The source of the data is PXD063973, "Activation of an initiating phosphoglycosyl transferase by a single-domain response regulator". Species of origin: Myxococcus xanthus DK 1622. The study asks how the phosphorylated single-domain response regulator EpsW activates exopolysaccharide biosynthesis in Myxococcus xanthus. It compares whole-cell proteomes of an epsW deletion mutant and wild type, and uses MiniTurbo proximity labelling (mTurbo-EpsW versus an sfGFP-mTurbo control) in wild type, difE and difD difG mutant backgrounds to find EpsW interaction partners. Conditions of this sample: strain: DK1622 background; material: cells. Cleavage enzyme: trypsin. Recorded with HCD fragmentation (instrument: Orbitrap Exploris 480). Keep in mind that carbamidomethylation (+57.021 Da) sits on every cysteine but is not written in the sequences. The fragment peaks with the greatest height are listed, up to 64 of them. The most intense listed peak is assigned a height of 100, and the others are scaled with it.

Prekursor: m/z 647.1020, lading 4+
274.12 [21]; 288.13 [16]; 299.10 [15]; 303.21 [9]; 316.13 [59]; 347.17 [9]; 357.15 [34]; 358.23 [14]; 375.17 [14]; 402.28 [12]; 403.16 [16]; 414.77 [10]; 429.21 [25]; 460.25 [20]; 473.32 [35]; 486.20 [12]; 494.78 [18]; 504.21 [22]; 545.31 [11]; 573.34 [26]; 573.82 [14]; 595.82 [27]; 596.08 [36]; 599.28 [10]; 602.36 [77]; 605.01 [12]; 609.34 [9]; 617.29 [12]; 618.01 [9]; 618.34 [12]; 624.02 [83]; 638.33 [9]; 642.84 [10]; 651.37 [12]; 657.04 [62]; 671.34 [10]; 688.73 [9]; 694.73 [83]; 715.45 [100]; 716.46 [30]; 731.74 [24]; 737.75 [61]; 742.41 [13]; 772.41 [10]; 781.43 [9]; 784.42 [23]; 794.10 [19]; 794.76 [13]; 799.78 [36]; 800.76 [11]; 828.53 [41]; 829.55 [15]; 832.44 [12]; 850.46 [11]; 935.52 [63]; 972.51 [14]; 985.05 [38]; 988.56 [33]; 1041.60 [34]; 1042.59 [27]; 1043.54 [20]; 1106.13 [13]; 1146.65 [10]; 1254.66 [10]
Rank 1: TSWELVGIRPTQAGTCIIEAVKR
P(correct): 99%
Calculated mass: 2584.3795 Da
Precursor mass error: -0.3 ppm
Explained intensity: 72%
Backbone bonds with an ion: 18 of 22
Organism: Myxococcus xanthus
Order not shown by the fragments: T1-S2, P10-Q12, K22-R23
Marked peaks: 303.21 is y(2)+ | 402.28 is y(3)+ | 473.32 is y(4)+ | 602.36 is y(5)+ | 715.45 is y(6)+ | 358.23 is y(6)++ | 828.53 is y(7)+ | 414.77 is y(7)++ | 988.56 is y(8)+ | 494.78 is y(8)++ | 545.31 is y(9)++ | 573.82 is y(10)++ | 609.34 is y(11)++ | 772.41 is y(14)++ | 850.46 is y(15)++ | 605.01 is y(16)+++ | 935.52 is y(17)++ | 624.02 is y(17)+++ | 985.05 is y(18)++ | 657.04 is y(18)+++ | 1041.60 is y(19)++ | 694.73 is y(19)+++ | 1106.13 is y(20)++ | 737.75 is y(20)+++ | 799.78 is y(21)+++ | 375.17 is b(3)+ | 504.21 is b(4)+ | 617.29 is b(5)+ | 357.15 is b(3)-H2O+ | 486.20 is b(4)-H2O+ | 599.28 is b(5)-H2O+ | 642.84 is prec-NH3++++ | 274.12 is internal SW | 288.13 is internal WE-CO | 316.13 is internal WE | 403.16 is internal SWE | 429.21 is internal WEL